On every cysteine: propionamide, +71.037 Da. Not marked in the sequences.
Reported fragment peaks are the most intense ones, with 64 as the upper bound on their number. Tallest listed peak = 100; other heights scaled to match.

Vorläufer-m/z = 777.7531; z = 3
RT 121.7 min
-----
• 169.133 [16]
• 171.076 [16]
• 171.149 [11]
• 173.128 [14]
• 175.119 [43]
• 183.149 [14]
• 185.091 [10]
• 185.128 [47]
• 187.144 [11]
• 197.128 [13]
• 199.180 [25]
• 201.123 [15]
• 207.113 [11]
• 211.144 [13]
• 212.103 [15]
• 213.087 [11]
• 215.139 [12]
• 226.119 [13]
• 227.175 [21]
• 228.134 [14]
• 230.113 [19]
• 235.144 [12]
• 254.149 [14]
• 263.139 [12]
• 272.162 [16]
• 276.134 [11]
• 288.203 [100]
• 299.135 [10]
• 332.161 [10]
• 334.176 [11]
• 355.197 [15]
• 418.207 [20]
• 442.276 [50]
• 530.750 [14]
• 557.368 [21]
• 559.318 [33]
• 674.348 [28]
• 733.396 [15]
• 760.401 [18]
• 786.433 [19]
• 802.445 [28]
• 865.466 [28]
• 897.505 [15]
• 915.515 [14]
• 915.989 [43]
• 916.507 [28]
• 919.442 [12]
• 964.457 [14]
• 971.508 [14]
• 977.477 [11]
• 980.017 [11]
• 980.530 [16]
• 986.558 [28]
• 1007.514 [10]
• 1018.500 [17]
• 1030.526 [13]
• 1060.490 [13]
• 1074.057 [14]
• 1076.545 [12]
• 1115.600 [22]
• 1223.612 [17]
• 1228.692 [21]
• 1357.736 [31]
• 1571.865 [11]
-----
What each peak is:
y1	175.119
y2	288.203
y5	559.318
y6	674.348
y7	802.445
y8	915.515
y9	986.558
y10	1115.600
y11	1228.692
y12	1357.736
y14	1571.865
y14++	786.433
y16++	865.466
y17++	915.989
y18++	980.017
y20++	1074.057
b2	185.128
b3	272.162
y8-H2O	897.505
y18-NH3++	971.508
b3-H2O	254.149
b4-H2O	355.197
int(LS-CO)	173.128
int(TI-CO)	187.144
int(TI-H2O)	197.128
int(LS)	201.123
int(TQ-H2O)	212.103
int(TI)	215.139
int(TQ)	230.113
First choice: ALSTQTSATIELEALKDGVDLR
Estimated confidence: confident
PTMs: none
Chemical formula: C99H171N27O37
Theoretical neutral mass: 2330.2329 Da
Intensity explained: 56%
Source protein: Heat shock protein 70 (PANT1444_LOCUS8560, A0A7S0EGR7)
Residues: 82-103
Measured neutral mass: 2330.237 Da
Order not shown by the fragments: A1-L2, S7-A8, T9-I10, G18-D20

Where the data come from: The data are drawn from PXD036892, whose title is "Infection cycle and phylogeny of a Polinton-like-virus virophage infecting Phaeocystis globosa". Viral lysates: SDS lysis, SDS-PAGE and in-gel trypsin digestion, 60 min gradient. Cells: SDS lysis, bead beating and sonication, S-Trap in-solution trypsin digestion, 120 min gradient. Nano-LC-MS/MS on Q Exactive Plus or HF, positive mode, data-dependent HCD. Conditions of this sample: method: Q Exactive HF. Cleaved with trypsin. Fragmentation: HCD.